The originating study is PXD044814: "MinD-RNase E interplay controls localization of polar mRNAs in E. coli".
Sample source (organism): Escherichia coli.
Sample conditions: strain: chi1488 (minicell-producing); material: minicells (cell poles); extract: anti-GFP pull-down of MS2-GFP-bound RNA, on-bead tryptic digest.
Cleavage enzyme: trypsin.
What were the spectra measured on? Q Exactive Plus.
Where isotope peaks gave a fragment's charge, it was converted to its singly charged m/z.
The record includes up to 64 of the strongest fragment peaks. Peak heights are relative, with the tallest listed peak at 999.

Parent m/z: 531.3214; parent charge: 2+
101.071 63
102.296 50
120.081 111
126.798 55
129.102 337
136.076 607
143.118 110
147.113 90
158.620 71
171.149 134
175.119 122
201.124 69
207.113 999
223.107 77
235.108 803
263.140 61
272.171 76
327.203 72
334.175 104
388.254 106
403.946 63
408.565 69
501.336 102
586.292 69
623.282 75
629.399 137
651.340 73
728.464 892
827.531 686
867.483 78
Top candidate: AYVVQLGALK
Match probability: 0.99
Modified residues: none
Monoisotopic mass: 1060.6281 Da
Bond coverage: 6 of 9
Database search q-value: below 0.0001
Protein match: Cell division protein DedD (dedD, P09549)
Taxon: Escherichia coli
Peak annotations:
101.071 63 imm Q
102.296 50 ?
120.081 111 ?
126.798 55 ?
129.102 337 y1-18
136.076 607 imm Y
143.118 110 ?
147.113 90 y1
158.620 71 ?
171.149 134 ?
175.119 122 ?
201.124 69 ?
207.113 999 a2
223.107 77 ?
235.108 803 b2
263.140 61 int YV
272.171 76 ?
327.203 72 int VVQ
334.175 104 b3
388.254 106 y4
403.946 63 ?
408.565 69 ?
501.336 102 y5
586.292 69 ?
623.282 75 ?
629.399 137 y6
651.340 73 ?
728.464 892 y7
827.531 686 y8
867.483 78 ?